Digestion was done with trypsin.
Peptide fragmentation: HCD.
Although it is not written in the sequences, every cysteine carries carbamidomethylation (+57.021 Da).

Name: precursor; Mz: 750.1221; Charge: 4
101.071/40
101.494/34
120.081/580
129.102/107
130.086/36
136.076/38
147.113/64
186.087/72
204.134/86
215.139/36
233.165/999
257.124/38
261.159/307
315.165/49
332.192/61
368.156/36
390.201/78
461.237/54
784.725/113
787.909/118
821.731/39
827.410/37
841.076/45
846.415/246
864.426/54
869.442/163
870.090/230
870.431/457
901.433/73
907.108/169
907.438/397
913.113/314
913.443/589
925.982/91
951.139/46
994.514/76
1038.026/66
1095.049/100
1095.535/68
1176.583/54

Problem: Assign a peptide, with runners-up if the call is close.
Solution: FIEAGQYNSHLYGTSVQSVREVAEQGK
Estimated confidence: 99%

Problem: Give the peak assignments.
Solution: 101.071 Q immonium; 120.081 F immonium; 129.102 y1-H2O; 130.086 y1-NH3; 136.076 Y immonium; 147.113 y1; 186.087 internal GQ; 204.134 y2; 233.165 a2; 257.124 internal AGQ; 261.159 b2; 315.165 y3-NH3; 332.192 y3; 390.201 b3; 461.237 b4; 784.725 y21³⁺; 787.909 y15²⁺; 827.410 y22³⁺; 846.415 b23³⁺; 869.442 y16²⁺; 870.090 y24³⁺; 870.431 y24³⁺ isotope; 913.113 y25³⁺; 913.443 y25³⁺ isotope; 925.982 y17²⁺; 994.514 y18²⁺; 1038.026 y19²⁺; 1095.049 y20²⁺; 1176.583 y21²⁺

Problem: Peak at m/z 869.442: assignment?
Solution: The ion y16²⁺ gives the peak at m/z 869.442; it corresponds to the last 16 residues (YGTSVQSVREVAEQGK), charge 2+.

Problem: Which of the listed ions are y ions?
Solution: y1, y2, y3, y15, y16, y17, y18, y19, y20, y21, y22, y24 and y25.